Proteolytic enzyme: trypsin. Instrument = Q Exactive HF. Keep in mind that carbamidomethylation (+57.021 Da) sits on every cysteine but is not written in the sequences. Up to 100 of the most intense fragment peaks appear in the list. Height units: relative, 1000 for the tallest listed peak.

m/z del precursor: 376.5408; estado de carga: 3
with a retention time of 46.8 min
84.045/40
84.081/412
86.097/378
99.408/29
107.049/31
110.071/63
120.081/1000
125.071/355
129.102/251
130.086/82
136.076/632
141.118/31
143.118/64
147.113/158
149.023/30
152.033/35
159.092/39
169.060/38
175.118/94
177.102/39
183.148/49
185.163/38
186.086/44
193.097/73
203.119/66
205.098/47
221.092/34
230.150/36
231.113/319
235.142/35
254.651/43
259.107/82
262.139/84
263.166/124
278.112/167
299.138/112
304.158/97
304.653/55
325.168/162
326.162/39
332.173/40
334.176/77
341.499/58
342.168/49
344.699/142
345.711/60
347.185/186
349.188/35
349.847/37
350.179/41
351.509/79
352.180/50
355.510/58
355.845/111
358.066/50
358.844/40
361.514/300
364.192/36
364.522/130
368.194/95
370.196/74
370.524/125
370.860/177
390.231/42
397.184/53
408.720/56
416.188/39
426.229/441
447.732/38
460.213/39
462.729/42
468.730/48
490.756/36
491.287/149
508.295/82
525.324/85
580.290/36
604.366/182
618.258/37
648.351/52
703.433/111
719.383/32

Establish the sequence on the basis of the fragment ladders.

From precursor m/z 376.5408 and charge 3+, the neutral mass comes to 1126.601 Da.

y series, read from the C-terminus, beginning at water plus a proton (19.018):
y1 147.113: +128.095 = K
y2 262.139: +115.026 = D
y3 390.231: +128.092 = K
y4 491.287: +101.056 = T
y5 604.366: +113.079 = L/I
y6 703.433: +99.067 = V
MH+ - last y ion: 424.17 = a gap (residues unknown)

From these steps alone: (424.17 Da)VLTKDK. Leu and Ile weigh the same, so both are written L.

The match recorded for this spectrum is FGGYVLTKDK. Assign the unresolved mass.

424.17 Da is FGGY, whose residues add up to 424.175.
The whole peptide comes to 1126.602 Da, against 1126.601 measured.

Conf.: very strong, 99%
Assignments: 147.113 = y1, 262.139 = y2, 390.231 = y3, 491.287 = y4, 604.366 = y5, 703.433 = y6, 205.098 = b2, 129.102 = y1-H2O, 130.086 = y1-NH3, 177.102 = a2, 370.860 = precursor-NH3³⁺, 278.112 = int GGY, 84.081 = imm(K-NH3), 86.097 = imm(L/I), 120.081 = imm(F), 136.076 = imm(Y)